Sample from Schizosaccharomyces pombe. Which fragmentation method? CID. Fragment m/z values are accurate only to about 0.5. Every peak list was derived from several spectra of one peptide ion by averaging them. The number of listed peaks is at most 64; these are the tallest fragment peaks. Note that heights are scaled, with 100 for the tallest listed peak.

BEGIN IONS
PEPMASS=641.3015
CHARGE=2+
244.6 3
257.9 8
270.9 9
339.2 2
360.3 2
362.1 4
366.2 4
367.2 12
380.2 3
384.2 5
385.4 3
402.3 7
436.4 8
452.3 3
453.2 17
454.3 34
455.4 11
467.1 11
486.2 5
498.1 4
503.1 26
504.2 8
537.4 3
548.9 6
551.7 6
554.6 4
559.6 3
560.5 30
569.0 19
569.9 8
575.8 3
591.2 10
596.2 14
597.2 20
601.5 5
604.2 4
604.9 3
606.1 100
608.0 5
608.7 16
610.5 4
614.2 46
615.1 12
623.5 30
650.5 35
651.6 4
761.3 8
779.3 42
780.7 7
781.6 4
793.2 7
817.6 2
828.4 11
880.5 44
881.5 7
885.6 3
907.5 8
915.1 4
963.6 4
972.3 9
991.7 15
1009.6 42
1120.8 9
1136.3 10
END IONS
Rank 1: GSQETEPVSGYK
Conf.: very high, 99%
PTMs: none | Elemental formula: C54H84N14O22 | Monoisotopic mass: 1280.5885 Da | Organism: Schizosaccharomyces pombe | Order taken from the database: G1-Q3, P7-V8, Y11-K12
Assignments:
b6-H2O 614.2
y8 880.5
y9 1009.6
y7 779.3
y6 650.5
y4 454.3
y10-H2O++ 560.5
b5 503.1
b6-H2O isotope 615.1
y3 367.2
b8 828.4
y4 isotope 455.4
b10 972.3
y4-H2O 436.4
b5 isotope 504.2
y7-H2O 761.3
y8 isotope 881.5
b4 402.3
b4-H2O 384.2
b5-NH3 486.2
y6 isotope 651.6